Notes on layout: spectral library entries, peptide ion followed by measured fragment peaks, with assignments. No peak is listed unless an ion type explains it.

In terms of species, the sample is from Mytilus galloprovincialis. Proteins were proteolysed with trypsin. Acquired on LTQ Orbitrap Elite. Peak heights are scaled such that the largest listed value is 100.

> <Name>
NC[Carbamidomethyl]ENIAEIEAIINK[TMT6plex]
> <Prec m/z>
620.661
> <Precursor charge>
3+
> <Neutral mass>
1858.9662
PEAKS
102.054 = 16 "immonium E"; 201.087 = 11 "internal AE"; 215.140 = 5 "internal EI-CO"; 226.083 = 7 "internal EN-H2O"; 228.135 = 7 "internal NI"; 230.170 = 64 "intact tag"
243.134 = 11 "internal EI"; 244.093 = 8 "internal EN"; 258.055 = 5 "b2-NH3"; 275.081 = 28 "b2"; 314.170 = 5 "internal IAE"; 376.276 = 44 "y1"
404.123 = 30 "b3"; 473.291 = 12 "y2-NH3"; 490.319 = 100 "y2"; 517.205 = 7 "internal C[Carbamidomethyl]ENI"; 518.166 = 26 "b4"; 603.403 = 64 "y3"
631.251 = 24 "b5"; 685.260 = 7 "b6-NH3"; 702.282 = 12 "b6"; 716.485 = 18 "y4"; 787.525 = 17 "y5"; 831.331 = 19 "b7"
Reliability: very strong

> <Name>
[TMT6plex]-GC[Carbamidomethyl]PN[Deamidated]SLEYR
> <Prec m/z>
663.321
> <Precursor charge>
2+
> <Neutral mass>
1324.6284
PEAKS
102.054 = 8 "immonium E"; 136.076 = 34 "immonium Y"; 158.092 = 17 "y1-NH3"; 175.119 = 40 "y1"; 230.170 = 100 "intact tag"; 287.191 = 10 "b1"
300.120 = 6 "internal PN[Deamidated]S"; 321.155 = 13 "y2-NH3"; 338.182 = 31 "y2"; 419.227 = 18 "a2"; 447.222 = 22 "b2"; 659.303 = 27 "b4"
667.340 = 53 "y5"; 728.321 = 6 "b5-H2O"; 746.337 = 13 "b5"; 782.366 = 8 "y6"; 859.415 = 7 "b6"; 862.393 = 4 "y7-NH3"
879.416 = 7 "y7"
Reliability: very strong

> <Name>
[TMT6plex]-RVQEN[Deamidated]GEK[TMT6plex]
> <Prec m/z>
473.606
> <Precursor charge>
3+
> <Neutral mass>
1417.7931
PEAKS
101.071 = 7 "immonium Q"; 102.055 = 13 "immonium E"; 193.639 = 9 "b1++"; 230.170 = 65 "intact tag"; 307.202 = 5 "b3++"; 376.276 = 62 "y1"
386.272 = 8 "b1"; 468.313 = 44 "b2-NH3"; 485.339 = 24 "b2"; 487.308 = 6 "y2-H2O"; 505.319 = 11 "y2"; 544.328 = 5 "y3-H2O"
562.340 = 100 "y3"; 596.372 = 27 "b3-NH3"; 677.366 = 25 "y4"; 714.445 = 42 "a4"; 725.414 = 13 "b4-NH3"; 742.436 = 16 "b4"
788.396 = 6 "y5-H2O"; 806.411 = 9 "y5"; 840.441 = 9 "b5-NH3"; 857.467 = 85 "b5"; 897.464 = 6 "b6-NH3"; 1043.524 = 5 "b7"
1418.793 = 7 "prec"
Reliability: very strong